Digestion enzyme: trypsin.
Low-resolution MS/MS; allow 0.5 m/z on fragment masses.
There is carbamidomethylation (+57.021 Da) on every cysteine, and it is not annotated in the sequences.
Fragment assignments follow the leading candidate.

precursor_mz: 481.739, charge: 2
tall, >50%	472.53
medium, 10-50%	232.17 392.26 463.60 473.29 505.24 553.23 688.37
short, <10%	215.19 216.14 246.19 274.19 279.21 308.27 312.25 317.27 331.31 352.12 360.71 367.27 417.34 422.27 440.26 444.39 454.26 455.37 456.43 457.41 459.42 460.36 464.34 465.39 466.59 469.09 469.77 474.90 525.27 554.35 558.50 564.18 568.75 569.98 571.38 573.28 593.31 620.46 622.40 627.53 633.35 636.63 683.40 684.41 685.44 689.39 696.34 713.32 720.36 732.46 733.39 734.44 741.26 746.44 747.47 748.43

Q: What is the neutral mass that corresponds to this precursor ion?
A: A neutral mass of 961.463 Da follows from (m/z − 1.00728) × 2.

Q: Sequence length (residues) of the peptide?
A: A total of 8 residues.

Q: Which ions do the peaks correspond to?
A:
- y2, 232.17
- b3-H2O, 312.25
- y6 2+, 360.71
- y3, 392.26
- b4-H2O, 440.26
- precursor-H2O 2+, 472.53
- y4, 505.24
- b5-H2O, 553.23
- b5, 571.38
- y5, 633.35
- b6-H2O, 713.32
- y6, 720.36

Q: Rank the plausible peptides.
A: ELSQLCGR
ID confidence: 99%

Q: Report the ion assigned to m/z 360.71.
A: It is y6 2+ at m/z 360.71: the last 6 residues (SQLCGR), charge 2+.